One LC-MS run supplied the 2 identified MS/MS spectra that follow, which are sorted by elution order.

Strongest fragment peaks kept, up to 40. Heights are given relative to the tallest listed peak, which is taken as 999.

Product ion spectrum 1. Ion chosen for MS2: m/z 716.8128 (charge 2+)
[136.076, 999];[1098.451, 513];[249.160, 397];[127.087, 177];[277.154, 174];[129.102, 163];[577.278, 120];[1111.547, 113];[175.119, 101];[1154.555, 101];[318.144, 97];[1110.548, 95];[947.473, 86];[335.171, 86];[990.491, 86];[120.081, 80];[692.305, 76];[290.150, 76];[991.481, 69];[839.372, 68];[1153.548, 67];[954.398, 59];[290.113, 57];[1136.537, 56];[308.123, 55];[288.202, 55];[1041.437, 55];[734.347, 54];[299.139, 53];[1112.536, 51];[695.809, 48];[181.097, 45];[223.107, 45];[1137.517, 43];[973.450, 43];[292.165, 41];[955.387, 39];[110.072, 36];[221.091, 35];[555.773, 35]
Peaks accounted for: {"175.12": "y1 +R", "288.20": "y2 +L", "577.28": "y4 +C[Carbamidomethyl]E", "692.31": "y5 +D", "839.37": "y6 +F", "954.40": "y7 +D", "1041.44": "y8 +S", "1098.45": "y9 +G", "335.17": "b2 +[Carbamyl]-YK", "318.14": "b2-NH3", "120.08": "F immonium", "136.08": "Y immonium"}
Sequences that fit:
#1 [Carbamyl]-YKGSDFDC[Carbamidomethyl]ELR: 0.99
Mods: carbamylation on the N-terminus and carbamidomethylation on C8; Chemical formula: C60H89N17O22S; Theoretical neutral mass: 1431.6089 Da

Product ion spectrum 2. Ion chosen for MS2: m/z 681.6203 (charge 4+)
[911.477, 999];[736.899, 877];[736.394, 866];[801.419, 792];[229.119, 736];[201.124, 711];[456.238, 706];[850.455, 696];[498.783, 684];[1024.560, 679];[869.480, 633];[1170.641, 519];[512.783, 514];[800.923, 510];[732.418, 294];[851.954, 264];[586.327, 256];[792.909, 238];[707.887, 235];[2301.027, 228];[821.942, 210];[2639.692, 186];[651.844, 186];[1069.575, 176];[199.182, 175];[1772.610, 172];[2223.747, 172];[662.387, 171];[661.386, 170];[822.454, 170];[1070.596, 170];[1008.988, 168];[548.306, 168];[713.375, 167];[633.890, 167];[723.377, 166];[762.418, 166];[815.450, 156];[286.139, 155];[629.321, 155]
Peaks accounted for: {"548.31": "y5", "661.39": "y6 +I", "732.42": "y7 +A", "869.48": "y8 +H", "1170.64": "y11 +TTV", "707.89": "y13²⁺ +LM", "736.39": "y14²⁺ +G", "800.92": "y15²⁺ +E", "850.46": "y16²⁺ +V", "911.48": "b8", "456.24": "b8²⁺", "1024.56": "b9 +I", "512.78": "b9²⁺", "201.12": "TV internal", "229.12": "VE internal", "286.14": "VEG internal", "736.90": "y14²⁺+i", "801.42": "y15²⁺+i"}
Sequences that fit:
#1 KVIHDNFGIVEGLMTTVHAITATQK: 0.90
Mods: none; Chemical formula: C121H199N33O36S; Theoretical neutral mass: 2722.4476 Da

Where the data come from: organism=Homo sapiens. Conditions of this sample: strain: LoVo. Fragmentation type: HCD.